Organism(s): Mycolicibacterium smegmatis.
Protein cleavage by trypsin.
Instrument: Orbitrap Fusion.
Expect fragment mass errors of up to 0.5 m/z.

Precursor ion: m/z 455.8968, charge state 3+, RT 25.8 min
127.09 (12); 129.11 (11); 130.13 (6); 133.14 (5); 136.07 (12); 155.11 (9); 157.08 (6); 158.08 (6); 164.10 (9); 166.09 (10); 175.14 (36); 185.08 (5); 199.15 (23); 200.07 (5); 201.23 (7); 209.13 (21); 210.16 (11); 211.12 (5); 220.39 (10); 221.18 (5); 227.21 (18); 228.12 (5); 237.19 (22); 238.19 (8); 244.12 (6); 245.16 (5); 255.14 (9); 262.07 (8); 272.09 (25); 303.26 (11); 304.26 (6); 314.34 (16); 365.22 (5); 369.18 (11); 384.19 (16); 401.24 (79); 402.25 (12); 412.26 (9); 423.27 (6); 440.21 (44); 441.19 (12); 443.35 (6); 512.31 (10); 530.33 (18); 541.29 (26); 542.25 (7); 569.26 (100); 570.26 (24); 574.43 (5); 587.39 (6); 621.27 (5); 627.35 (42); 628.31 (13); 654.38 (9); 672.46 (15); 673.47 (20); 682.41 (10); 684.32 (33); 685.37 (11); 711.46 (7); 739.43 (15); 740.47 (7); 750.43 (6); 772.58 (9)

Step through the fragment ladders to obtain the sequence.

The precursor ion (m/z 455.8968, charge 3+) has a neutral mass of 1364.669 Da.

y ladder (C-terminus first), start = water + proton (19.018):
y1 175.14: +156.12 = R
y3 401.24: +226.10 = a gap that could be E + P, or L/I + L/I
y4 530.33: +129.09 = E
y5 627.35: +97.02 = P
y6 684.32: +56.97 = G
Step from the last y ion to MH+: 681.36 = a gap, left open

b series | from N-terminus | start H+ (1.007):
b2 272.09: +271.08 = a gap that could be D + R
b3 369.18: +97.09 = P
b4 440.21: +71.03 = A
b5 569.26: +129.05 = E
b6 682.41: +113.15 = L/I
b7 739.43: +57.02 = G

Reading, N- to C-terminus: [271.08]PAELGPE[226.10]R (unresolved stretches are given as masses). Leu and Ile weigh the same, so both are written L.

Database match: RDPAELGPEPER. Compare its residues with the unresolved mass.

Gap 271.08 -> RD (271.128)
Gap 226.10 -> PE (226.095)
The peptide's calculated mass is 1364.668 Da.

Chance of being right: 0.99
Peaks accounted for: b5 = 569.26, y3 = 401.24, b4 = 440.21, y5 = 627.35, y1 = 175.14, y6 = 684.32, a5 = 541.29, b2 = 272.09, b5 isotope = 570.26, y4 = 530.33, y3-NH3 = 384.19, y5++ = 314.34, b7 = 739.43, y5 isotope = 628.31, b4 isotope = 441.19, y3 isotope = 402.25, y6 isotope = 685.37, b3 = 369.18, a1 = 129.11, b6 = 682.41, y4-H2O = 512.31, a4 = 412.26, b2-NH3 = 255.14, b7 isotope = 740.47, y3++ = 201.23, a2 = 244.12, b4-NH3 = 423.27, y1-NH3 = 158.08, y1-H2O = 157.08, b3++ = 185.08